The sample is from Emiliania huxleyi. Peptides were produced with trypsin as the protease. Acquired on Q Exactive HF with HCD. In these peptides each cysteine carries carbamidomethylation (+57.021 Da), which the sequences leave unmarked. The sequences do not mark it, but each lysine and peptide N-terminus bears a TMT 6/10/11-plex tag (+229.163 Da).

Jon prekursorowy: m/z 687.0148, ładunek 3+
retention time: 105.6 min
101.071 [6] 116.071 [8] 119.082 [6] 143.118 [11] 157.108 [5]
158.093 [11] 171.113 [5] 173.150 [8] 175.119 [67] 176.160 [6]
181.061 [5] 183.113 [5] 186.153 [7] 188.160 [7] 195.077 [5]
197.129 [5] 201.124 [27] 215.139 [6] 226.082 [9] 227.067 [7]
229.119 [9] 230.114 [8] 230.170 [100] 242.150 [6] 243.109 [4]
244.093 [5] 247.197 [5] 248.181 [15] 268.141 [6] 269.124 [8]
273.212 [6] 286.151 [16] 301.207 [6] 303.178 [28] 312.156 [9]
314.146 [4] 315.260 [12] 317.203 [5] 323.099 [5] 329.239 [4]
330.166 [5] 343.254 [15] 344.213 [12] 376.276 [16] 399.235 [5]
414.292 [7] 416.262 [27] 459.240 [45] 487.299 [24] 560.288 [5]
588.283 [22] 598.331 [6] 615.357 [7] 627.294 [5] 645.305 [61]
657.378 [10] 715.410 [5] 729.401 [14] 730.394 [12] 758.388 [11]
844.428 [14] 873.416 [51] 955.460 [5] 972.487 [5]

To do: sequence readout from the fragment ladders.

The precursor's neutral mass is 2058.023 Da, given m/z 687.0148 and charge 3+.

y ladder as read from the C-terminus, with water plus a proton (19.018) as the base:
y1 175.119: +156.101 = R
y2 303.178: +128.059 = Q
y3 416.262: +113.084 = L/I
y4 487.299: +71.037 = A
y5 615.357: +128.058 = Q
y6 729.401: +114.044 = N
y7 844.428: +115.027 = D
y8 972.487: +128.059 = Q
Delta (MH+ - last y): 1086.54 = an unread stretch

The b-ion series, read from the N-terminus, with a start of 1.007 (one proton):
b1 344.213: +343.206 = N with the terminal +229.16
b2 459.240: +115.027 = D
b3 588.283: +129.043 = E
b4 645.305: +57.022 = G
b5 758.388: +113.083 = L/I
b6 873.416: +115.028 = D

From b 873.416, y 972.487 and the neutral mass: 214.13 = possibly L/I + T (order not shown)

Reading, N- to C-terminus: NDEGLD[214.13 Da]QDNQALQR (unresolved stretches are given as masses). L stands for leucine or isoleucine, which have the same mass.

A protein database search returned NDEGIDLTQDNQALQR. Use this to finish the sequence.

214.13 = LT (calculated 214.132)
Whole peptide: calculated 2058.018 Da, measured 2058.023.

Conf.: secure, 99%
Annotation: imm Q 101.071, int. GI-CO 143.118, y1-H2O 157.108, y1-NH3 158.093, int. GI 171.113, y1 175.119, int. LT-H2O 197.129, int. ID-CO 201.124, int. LT 215.139, int. ID 229.119, int. TQ 230.114, whole tag 230.170, int. LQ 242.150, int. NQ 243.109, int. QD 244.093, y2-NH3 286.151, y2 303.178, int. DLT-H2O 312.156, int. NQA 314.146, int. DLT 330.166, b1 344.213, y3-NH3 399.235, y3 416.262, b2 459.240, y4 487.299, a3 560.288, b3 588.283, y5-NH3 598.331, y5 615.357, b4-H2O 627.294, b4 645.305, y6 729.401, a5 730.394, b5 758.388, y7 844.428, b6 873.416, y8-NH3 955.460, y8 972.487